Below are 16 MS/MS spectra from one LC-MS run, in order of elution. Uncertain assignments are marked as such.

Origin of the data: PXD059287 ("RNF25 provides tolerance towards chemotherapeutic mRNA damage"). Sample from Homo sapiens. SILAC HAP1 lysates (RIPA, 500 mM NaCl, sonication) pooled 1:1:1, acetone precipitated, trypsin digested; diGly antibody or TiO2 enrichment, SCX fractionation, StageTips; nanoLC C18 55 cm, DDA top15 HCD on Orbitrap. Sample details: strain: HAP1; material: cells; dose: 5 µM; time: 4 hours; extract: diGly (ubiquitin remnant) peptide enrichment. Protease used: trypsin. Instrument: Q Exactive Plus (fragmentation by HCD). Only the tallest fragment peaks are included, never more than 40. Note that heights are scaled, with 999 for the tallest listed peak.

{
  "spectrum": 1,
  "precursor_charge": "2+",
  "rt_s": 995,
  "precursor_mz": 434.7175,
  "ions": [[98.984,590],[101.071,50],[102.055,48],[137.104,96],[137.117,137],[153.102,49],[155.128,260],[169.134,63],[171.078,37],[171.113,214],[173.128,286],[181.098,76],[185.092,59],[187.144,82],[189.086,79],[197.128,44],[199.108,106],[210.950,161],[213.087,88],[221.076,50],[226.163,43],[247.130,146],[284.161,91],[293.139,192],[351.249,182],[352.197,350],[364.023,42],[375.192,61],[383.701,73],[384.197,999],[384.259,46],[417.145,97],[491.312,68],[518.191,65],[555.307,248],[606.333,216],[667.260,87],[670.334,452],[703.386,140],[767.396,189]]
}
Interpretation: TPDGM(+15.99)PVK(+8.01) - highly likely
Molecular formula: C30[13C]6H61N7[15N]2O13S
Error: -5.4 ppm
Protein's organism: Homo sapiens
Peak assignments: 384.197 y7 2+ | 670.334 y6 | 352.197 y7-CH4SO 2+ | 155.128 y1 | 555.307 y5 | 606.333 y6-CH4SO | 171.113 a2 | 351.249 y3 | 703.386 y7-CH4SO | 137.117 y1-H2O | 199.108 b2 | 417.145 internal PDGM(+15.99) | 213.087 internal PD | 181.098 b2-H2O | 518.191 b5 | 169.134 internal PV-CO | 375.192 y7-H2O 2+ | 185.092 internal PD-CO | 197.128 internal PV

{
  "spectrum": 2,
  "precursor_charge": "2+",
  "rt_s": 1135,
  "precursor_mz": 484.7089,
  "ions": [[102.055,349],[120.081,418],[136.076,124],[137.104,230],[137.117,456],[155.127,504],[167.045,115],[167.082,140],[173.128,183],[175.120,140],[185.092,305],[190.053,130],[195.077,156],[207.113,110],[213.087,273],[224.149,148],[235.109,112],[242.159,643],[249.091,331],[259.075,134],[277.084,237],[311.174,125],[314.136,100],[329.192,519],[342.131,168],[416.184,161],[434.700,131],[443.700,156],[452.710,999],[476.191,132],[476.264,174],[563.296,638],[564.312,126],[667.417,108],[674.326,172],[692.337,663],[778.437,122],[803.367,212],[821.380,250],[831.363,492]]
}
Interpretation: M(+15.99)EESFSSK(+8.01) - almost certain
Molecular formula: C33[13C]6H61N7[15N]2O17S
Error: -1.6 ppm
Protein's organism: Homo sapiens
Peak assignments: 452.710 precursor-CH4SO 2+ | 692.337 y6 | 242.159 y2 | 563.296 y5 | 329.192 y3 | 155.127 y1 | 137.117 y1-H2O | 120.081 imm. F | 102.055 imm. E | 249.091 a2 | 213.087 b2-CH4SO | 821.380 y7 | 277.084 b2 | 803.367 y7-H2O | 476.264 y4 | 674.326 y6-H2O | 342.131 b3-CH4SO | 224.149 y2-H2O | 259.075 b2-H2O | 476.191 precursor-NH3 2+ | 235.109 internal SF | 207.113 internal SF-CO

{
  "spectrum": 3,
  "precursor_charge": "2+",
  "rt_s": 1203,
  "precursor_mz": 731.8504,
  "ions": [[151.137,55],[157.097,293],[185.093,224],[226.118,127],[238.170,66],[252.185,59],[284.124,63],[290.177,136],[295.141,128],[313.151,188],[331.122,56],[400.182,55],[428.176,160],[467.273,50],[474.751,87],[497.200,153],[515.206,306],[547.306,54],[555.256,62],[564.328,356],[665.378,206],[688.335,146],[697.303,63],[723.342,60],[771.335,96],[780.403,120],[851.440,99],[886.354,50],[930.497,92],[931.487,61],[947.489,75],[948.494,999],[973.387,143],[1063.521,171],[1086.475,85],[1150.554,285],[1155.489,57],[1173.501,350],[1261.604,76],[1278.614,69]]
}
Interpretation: SPQSDPADTPTNTK(+4.03) - almost certain
Molecular formula: C59H91[2H]4N17O26
Error: -1.6 ppm
Protein's organism: Homo sapiens
Peak assignments: 948.494 y9 | 564.328 y5 | 515.206 b5 | 157.097 a2 | 1150.554 y11 | 185.093 b2 | 665.378 y6 | 313.151 b3 | 1063.521 y10 | 428.176 internal PQSD | 497.200 b5-H2O | 688.335 y13 2+ | 295.141 b3-H2O | 226.118 internal PQ | 780.403 y7 | 851.440 y8 | 474.751 y9 2+ | 1278.614 y12 | 284.124 internal DPA | 723.342 precursor-NH3 2+ | 252.185 y2 | 400.182 b4 | 151.137 y1 | 547.306 y5-NH3 | 467.273 y4

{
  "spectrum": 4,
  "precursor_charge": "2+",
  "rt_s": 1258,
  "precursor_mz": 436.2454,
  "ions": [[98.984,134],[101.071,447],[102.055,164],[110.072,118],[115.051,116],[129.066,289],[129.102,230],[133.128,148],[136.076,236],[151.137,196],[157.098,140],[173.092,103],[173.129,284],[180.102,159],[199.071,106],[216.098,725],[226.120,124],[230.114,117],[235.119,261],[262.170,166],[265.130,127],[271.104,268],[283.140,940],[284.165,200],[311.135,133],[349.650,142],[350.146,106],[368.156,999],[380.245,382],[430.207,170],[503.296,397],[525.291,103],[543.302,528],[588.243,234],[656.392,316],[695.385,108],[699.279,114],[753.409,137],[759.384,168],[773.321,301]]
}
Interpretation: TNIYTQK(+4.03) - almost certain
Molecular formula: C38H58[2H]4N10O13
Error: +1.6 ppm
Protein's organism: Homo sapiens
Peak assignments: 216.098 b2 | 543.302 y4 | 101.071 imm. Q | 380.245 y3 | 656.392 y5 | 136.076 imm. Y | 151.137 y1 | 262.170 y2-NH3 | 133.128 y1-H2O | 753.409 y6-NH3 | 199.071 b2-NH3 | 525.291 y4-H2O

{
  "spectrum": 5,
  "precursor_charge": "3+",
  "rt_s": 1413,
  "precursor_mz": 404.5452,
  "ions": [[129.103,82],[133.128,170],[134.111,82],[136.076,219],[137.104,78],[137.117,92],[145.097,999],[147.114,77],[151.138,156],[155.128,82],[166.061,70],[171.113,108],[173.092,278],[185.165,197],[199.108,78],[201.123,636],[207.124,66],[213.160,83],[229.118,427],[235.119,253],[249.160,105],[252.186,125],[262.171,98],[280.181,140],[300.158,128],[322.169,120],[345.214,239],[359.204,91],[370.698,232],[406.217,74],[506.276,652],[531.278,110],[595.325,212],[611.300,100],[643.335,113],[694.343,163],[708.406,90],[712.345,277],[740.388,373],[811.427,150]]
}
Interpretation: TADLAPHPEEK(+4.03) - almost certain
Molecular formula: C52H78[2H]4N14O19
Error: +0.5 ppm
Protein's organism: Homo sapiens
Peak assignments: 145.097 a2 | 506.276 y4 | 201.123 internal DL-CO | 229.118 internal DL | 740.388 y6 | 173.092 b2 | 235.119 internal PH | 370.698 y6 2+ | 133.128 y1-H2O | 151.138 y1 | 811.427 y7 | 280.181 y2 | 300.158 internal ADL | 322.169 y5 2+ | 643.335 y5 | 262.171 y2-H2O | 134.111 y1-NH3 | 406.217 y7 2+ | 207.124 internal PH-CO

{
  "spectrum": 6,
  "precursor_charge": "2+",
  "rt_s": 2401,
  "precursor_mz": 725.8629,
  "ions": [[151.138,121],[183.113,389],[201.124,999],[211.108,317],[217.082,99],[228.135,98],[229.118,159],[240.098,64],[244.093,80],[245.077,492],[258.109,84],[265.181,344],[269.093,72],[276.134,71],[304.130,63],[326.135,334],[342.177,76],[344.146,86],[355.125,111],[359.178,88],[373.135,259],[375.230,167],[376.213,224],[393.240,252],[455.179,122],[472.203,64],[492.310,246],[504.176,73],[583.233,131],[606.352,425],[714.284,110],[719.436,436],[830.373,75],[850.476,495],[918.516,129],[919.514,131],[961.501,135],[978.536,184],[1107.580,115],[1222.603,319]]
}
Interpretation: EVDEQMLNVQNK(+4.03) - almost certain
Molecular formula: C59H95[2H]4N17O23S
Error: +2.8 ppm
Peak assignments: 201.124 a2 | 850.476 y7 | 245.077 internal DE | 719.436 y6 | 606.352 y5 | 265.181 y2 | 326.135 b3-H2O | 1222.603 y10 | 211.108 b2-H2O | 373.135 internal DEQ | 393.240 y3 | 492.310 y4 | 376.213 y3-NH3 | 978.536 y8 | 375.230 y3-H2O | 229.118 b2 | 961.501 y8-NH3 | 583.233 b5-H2O | 455.179 b4-H2O | 151.138 y1 | 1107.580 y9 | 355.125 internal DEQ-H2O | 714.284 b6-H2O | 217.082 internal DE-CO | 228.135 internal LN | 359.178 internal MLN | 344.146 b3 | 258.109 internal EQ | 342.177 internal NVQ | 504.176 internal DEQM | 240.098 internal EQ-H2O | 472.203 internal VDEQ

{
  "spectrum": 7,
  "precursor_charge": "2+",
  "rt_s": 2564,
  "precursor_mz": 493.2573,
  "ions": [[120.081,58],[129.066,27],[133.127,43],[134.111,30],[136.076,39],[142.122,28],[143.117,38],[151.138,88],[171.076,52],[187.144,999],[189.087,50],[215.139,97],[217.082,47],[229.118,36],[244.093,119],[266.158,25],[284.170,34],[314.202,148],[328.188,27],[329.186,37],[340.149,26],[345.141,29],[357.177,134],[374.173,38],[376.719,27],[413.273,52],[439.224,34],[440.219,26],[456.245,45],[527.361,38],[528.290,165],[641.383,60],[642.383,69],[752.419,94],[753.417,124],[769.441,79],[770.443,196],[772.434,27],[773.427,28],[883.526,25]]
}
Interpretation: TDQLPFEK(+8.01) - almost certain
Molecular formula: C38[13C]6H68N8[15N]2O15
Error: -0.7 ppm
Protein's organism: Homo sapiens
Peak assignments: 528.290 y4 | 752.419 y6-NH3 | 769.441 y6 | 641.383 y5 | 120.081 imm. F | 189.087 a2 | 217.082 b2 | 284.170 y2 | 345.141 b3 | 440.219 b4-H2O | 266.158 y2-H2O

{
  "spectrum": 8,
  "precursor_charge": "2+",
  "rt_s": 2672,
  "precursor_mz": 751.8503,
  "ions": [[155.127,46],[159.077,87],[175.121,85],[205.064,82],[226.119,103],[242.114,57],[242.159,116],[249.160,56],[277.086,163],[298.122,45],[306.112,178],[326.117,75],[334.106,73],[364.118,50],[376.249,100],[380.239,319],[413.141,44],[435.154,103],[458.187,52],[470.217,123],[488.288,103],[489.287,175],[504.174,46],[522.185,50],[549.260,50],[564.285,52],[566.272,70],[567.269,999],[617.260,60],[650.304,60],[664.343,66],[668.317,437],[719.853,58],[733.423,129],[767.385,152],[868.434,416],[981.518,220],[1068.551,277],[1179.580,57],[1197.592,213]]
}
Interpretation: TGM[+15.9949]ESLTVTPC[+125.0477]SK[+8.0142] - highly likely
Protein's organism: Homo sapiens
Peak assignments: 567.269 y4 | 668.317 y5 | 868.434 y7 | 1068.551 y9 | 981.518 y8 | 1197.592 y10 | 306.112 b3 | 277.086 internal M[+15.9949]E | 767.385 y6 | 470.217 y3 | 242.159 y2 | 435.154 b4 | 159.077 b2 | 205.064 internal GM[+15.9949] | 326.117 internal PC[+125.0477] | 334.106 internal GM[+15.9949]E | 650.304 y5-H2O | 617.260 b6-H2O | 719.853 precursor-CH4SO 2+ | 1179.580 y10-H2O | 242.114 b3-CH4SO | 458.187 b5-CH4SO | 522.185 b5 | 364.118 internal M[+15.9949]ES | 549.260 y4-H2O | 504.174 b5-H2O | 155.127 y1 | 298.122 internal PC[+125.0477]-CO

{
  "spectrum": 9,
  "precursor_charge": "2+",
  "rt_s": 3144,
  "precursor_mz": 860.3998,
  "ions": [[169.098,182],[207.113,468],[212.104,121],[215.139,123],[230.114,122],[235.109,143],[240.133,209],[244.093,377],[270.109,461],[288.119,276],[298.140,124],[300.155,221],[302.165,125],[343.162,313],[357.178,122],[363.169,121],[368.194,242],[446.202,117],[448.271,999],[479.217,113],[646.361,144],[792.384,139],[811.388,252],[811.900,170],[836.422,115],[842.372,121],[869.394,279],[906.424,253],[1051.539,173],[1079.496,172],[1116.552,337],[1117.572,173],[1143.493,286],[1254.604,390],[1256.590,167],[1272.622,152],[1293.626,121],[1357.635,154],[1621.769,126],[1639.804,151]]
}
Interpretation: SFQTLDQEC[+125.0477]IQM[+15.9949]K[+8.0142] - more likely than not
Peak assignments: 207.113 a2 | 1143.493 y8 | 1079.496 y8-CH4SO | 1256.590 y9 | 1357.635 y10 | 235.109 b2 | 302.165 y2 | 1293.626 y10-CH4SO | 363.169 b3 | 446.202 b4-H2O

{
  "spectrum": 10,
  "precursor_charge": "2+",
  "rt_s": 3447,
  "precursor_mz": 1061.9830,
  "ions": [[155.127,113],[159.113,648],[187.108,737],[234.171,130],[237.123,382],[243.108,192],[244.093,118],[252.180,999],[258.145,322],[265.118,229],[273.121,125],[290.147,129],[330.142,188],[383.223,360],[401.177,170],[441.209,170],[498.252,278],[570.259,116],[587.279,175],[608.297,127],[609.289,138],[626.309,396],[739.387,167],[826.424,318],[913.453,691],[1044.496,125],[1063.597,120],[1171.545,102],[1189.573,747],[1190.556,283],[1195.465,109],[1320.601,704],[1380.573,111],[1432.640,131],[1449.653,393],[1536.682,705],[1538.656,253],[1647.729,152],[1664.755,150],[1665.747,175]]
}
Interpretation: SVASNQSEMEFSSLQDMPK(+8.01) - almost certain
Molecular formula: C81[13C]6H139N21[15N]2O34S2
Error: +3.6 ppm
Protein's organism: Homo sapiens
Peak assignments: 252.180 y2 | 1189.573 y10 | 187.108 b2 | 1536.682 y13 | 1320.601 y11 | 913.453 y8 | 159.113 a2 | 626.309 y5 | 1449.653 y12 | 383.223 y3 | 258.145 b3 | 826.424 y7 | 498.252 y4 | 243.108 internal NQ | 330.142 internal SNQ | 587.279 b6 | 1665.747 y14 13C | 401.177 internal ASNQ | 441.209 b5-H2O | 739.387 y6 | 1647.729 y14-NH3 | 1664.755 y14 | 609.289 y5-NH3 | 1432.640 y12-NH3 | 234.171 y2-H2O | 608.297 y5-H2O | 273.121 internal ASN | 244.093 internal QD | 570.259 b6-NH3 | 155.127 y1 | 1171.545 y10-H2O

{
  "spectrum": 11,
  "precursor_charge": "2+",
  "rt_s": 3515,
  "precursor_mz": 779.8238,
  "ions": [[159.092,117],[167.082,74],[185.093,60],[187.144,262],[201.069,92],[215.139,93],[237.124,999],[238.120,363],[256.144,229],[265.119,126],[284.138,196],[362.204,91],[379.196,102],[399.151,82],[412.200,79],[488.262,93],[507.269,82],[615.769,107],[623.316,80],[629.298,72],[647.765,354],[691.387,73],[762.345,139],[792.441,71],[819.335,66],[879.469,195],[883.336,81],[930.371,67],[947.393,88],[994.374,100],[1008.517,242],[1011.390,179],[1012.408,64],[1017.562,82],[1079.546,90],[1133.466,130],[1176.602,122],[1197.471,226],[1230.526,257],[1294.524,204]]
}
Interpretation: TYPWQC[+125.0477]M[+15.9949]EC[+125.0477]K[+4.0251] - more likely than not
Peak assignments: 237.124 a2 | 647.765 y8 2+ | 1230.526 y8-CH4SO | 1197.471 y7 | 1294.524 y8 | 1011.390 y6 | 1133.466 y7-CH4SO | 265.119 b2 | 159.092 imm. W | 615.769 y8-CH4SO 2+ | 379.196 y2 | 947.393 y6-CH4SO | 883.336 y5 | 412.200 internal PWQ | 819.335 y5-CH4SO

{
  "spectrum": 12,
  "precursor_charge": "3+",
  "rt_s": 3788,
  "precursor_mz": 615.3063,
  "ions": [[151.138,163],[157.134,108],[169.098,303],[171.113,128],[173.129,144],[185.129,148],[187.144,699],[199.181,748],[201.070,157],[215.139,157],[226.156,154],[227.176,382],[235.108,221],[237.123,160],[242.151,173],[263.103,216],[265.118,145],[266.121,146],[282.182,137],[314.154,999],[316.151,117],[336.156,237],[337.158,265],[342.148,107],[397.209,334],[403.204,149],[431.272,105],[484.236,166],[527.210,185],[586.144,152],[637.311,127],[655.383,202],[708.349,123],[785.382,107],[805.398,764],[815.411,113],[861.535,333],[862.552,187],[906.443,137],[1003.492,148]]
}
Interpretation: C[+125.0477]IPALDSLTPANEDQK[+4.0251] - highly likely
Protein's organism: Homo sapiens
Peak assignments: 314.154 a2 | 805.398 y7 | 397.209 internal PALD | 527.210 internal PANED | 151.138 y1 | 201.070 a1 | 403.204 y7 2+ | 282.182 internal IPA | 906.443 y8 | 637.311 y5 | 708.349 y6 | 316.151 internal LDS | 342.148 b2

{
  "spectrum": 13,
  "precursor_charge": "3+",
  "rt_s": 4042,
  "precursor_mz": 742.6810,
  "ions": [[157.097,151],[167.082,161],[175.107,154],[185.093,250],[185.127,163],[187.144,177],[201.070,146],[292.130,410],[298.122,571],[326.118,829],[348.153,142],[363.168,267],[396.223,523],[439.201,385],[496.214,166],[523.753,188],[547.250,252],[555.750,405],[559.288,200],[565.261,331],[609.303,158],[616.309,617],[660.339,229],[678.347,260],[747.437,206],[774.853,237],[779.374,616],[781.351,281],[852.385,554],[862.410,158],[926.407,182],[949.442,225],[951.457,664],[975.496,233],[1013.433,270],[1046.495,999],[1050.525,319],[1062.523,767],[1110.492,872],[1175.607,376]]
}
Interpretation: TTYQALPC[+125.0477]LPSM[+15.9949]YGYPNR[+10.0083] - highly likely
Protein's organism: Homo sapiens
Peak assignments: 1046.495 y9-CH4SO | 1110.492 y9 | 326.118 internal PC[+125.0477] | 616.309 y5 | 779.374 y6 | 298.122 internal PC[+125.0477]-CO | 396.223 y3 | 292.130 internal YQ | 555.750 y9 2+ | 439.201 internal LPC[+125.0477] | 565.261 b5 | 1013.433 y8 | 363.168 internal YQA | 678.347 b6 | 547.250 b5-H2O | 185.093 b2-H2O | 774.853 y12 2+ | 660.339 b6-H2O | 949.442 y8-CH4SO | 559.288 y4 | 523.753 y9-CH4SO 2+ | 926.407 y7 | 185.127 y1 | 862.410 y7-CH4SO | 175.107 a2 | 348.153 b3-H2O

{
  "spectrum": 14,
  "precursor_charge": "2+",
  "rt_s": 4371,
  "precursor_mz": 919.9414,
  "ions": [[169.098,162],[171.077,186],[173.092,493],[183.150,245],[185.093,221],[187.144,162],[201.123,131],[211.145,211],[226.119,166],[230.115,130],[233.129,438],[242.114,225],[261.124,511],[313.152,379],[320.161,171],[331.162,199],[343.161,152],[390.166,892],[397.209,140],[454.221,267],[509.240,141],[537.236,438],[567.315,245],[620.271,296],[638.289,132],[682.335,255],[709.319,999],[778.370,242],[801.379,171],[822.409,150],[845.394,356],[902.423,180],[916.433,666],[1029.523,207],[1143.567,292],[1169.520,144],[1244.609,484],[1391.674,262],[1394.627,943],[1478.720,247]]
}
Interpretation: TASTSFTNIAYDLC[+125.0477]AK[+8.0142] - highly likely
Protein's organism: Homo sapiens
Peak assignments: 916.433 y7 | 173.092 b2 | 1244.609 y10 | 845.394 y6 | 1143.567 y9 | 454.221 y3 | 1391.674 y11 | 682.335 y5 | 1478.720 y12 | 567.315 y4 | 242.114 b3-H2O | 1029.523 y8 | 343.161 b4-H2O

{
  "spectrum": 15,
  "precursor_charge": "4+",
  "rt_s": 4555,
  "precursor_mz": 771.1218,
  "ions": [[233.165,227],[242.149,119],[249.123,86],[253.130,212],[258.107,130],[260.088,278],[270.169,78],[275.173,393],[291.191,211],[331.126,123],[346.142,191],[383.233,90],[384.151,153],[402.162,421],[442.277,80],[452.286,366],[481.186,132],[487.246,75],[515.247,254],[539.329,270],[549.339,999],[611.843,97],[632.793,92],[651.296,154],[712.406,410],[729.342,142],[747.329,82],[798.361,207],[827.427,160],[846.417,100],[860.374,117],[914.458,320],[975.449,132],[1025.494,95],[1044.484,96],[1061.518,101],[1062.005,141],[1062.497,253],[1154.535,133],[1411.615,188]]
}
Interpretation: SGDAAIVDMVPGK[+8.0142]PMC[+125.0477]VESFSDYPPLGR[+10.0083] - highly likely
Peak assignments: 549.339 y5 | 402.162 b5 | 712.406 y6 | 275.173 y5 2+ | 452.286 y4 | 914.458 y8 | 260.088 b3 | 515.247 b6 | 291.191 internal PGK[+8.0142] | 346.142 internal VDM | 827.427 y7 | 384.151 b5-H2O | 729.342 b8 | 1062.005 y18 2+ | 258.107 internal DAA | 331.126 b4 | 242.149 y2 | 860.374 b9

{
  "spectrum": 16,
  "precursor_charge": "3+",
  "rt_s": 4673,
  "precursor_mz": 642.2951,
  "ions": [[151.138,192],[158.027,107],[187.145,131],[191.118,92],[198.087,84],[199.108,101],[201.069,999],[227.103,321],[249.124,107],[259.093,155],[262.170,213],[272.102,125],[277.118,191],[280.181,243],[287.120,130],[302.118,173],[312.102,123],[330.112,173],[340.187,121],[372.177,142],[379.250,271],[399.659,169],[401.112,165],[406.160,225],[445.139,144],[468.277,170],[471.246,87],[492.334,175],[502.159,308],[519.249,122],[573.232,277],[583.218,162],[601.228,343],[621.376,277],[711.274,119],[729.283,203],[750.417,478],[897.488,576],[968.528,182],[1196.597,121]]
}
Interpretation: TC[+125.0477]DGVQC[+125.0477]AFEELVEK[+4.0251] - highly likely
Protein's organism: Homo sapiens
Peak assignments: 897.488 y7 | 750.417 y6 | 601.228 b5 | 502.159 b4 | 573.232 a5 | 621.376 y5 | 379.250 y3 | 280.181 y2 | 406.160 internal FEE | 262.170 y2-H2O | 729.283 b6 | 151.138 y1 | 277.118 internal FE | 968.528 y8 | 492.334 y4 | 330.112 b2 | 302.118 a2 | 401.112 internal C[+125.0477]DG | 583.218 b5-H2O | 259.093 internal EE | 445.139 b3 | 372.177 internal EEL | 312.102 b2-H2O | 519.249 internal FEEL | 711.274 b6-H2O | 249.124 internal FE-CO | 471.246 internal EELV